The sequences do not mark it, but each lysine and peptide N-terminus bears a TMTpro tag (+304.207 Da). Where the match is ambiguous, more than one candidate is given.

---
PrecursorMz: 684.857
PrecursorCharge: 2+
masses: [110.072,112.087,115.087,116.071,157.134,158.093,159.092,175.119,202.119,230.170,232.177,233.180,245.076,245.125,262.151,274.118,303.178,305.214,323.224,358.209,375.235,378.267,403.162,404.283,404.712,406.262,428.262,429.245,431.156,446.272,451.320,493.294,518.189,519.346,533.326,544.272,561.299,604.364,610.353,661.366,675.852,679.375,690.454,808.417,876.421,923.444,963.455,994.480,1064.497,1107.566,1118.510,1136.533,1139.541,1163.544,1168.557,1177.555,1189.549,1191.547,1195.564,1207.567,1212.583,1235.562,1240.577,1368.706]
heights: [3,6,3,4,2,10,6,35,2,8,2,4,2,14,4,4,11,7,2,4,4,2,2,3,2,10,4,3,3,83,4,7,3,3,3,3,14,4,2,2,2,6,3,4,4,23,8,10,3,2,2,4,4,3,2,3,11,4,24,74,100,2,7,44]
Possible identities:
1. TSWEDALSR (confidence 99%)
Modified residues: only the fixed ones; Molecular formula: C53[13C]7H94N14[15N]2O20; Calculated mass: 1367.7006 Da; Share of listed intensity explained: 52%; Cleavages seen: 8 of 8; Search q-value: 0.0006; Neutral mass: 1367.699 Da; Specificity: one end was not made by the enzyme; Residues whose order the peaks leave open: none
Peaks accounted for:
112.087: immonium R-17
158.093: y1-17
159.092: immonium W
175.119: y1
245.076: int ED
245.125: y2-17
262.151: y2
274.118: int SW
305.214: whole tag
358.209: y3-17
375.235: y3
378.267: a1
403.162: int SWE
406.262: b1
428.262: y4-18
429.245: y4-17
431.156: int WED
446.272: y4
493.294: b2
518.189: int SWED
544.272: y5-17
561.299: y5
661.366: b3-18
675.852: p-18^2+
679.375: b3
808.417: b4
876.421: y7
923.444: b5
963.455: y8
994.480: b6
1107.566: b7
1368.706: p

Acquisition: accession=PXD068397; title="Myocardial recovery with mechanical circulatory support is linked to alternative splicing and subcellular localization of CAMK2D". This sample is of Homo sapiens origin. The proteins had been digested by trypsin. Data acquired on Q Exactive HF-X. These are deconvoluted peaks, so an ion of higher charge, the precursor included, can appear at its 1+ m/z.